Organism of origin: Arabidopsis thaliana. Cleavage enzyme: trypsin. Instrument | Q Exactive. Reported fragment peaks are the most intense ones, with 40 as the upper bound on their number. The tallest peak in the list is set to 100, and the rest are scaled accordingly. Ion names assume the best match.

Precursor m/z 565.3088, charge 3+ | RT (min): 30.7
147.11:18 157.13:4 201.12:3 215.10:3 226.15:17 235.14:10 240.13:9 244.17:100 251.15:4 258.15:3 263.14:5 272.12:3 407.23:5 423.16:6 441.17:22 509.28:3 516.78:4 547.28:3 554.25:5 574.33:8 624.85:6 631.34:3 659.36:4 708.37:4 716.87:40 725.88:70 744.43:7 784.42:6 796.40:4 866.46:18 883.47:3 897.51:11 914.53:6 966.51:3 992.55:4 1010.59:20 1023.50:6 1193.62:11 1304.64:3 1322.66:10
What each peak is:
y(1) +K: 147.11
y(2) +P: 244.17
y(5) +TSD: 547.28
b(2) +KE: 258.15
b(8): 784.42
b(9) +L: 897.51
b(10) +L: 1010.59
b(11)^2 +H: 574.33
b(12)^2 +T: 624.85
b(14)^2 +SD: 725.88
y(2)-H2O: 226.15
y(4)-NH3^2: 215.10
b(2)-H2O: 240.13
b(6)-NH3^2: 263.14
b(13)-H2O^2: 659.36
b(14)-H2O^2: 716.87
LH internal: 251.15
HTSD internal: 441.17
Possible identities: {"KEGLGGLELLHTSDPK": 0.99}
PTMs: none; Formula: C74H124N20O25; Calculated monoisotopic mass: 1692.9046 Da; Share of listed intensity explained: 74%; Bonds covered: 8 of 15; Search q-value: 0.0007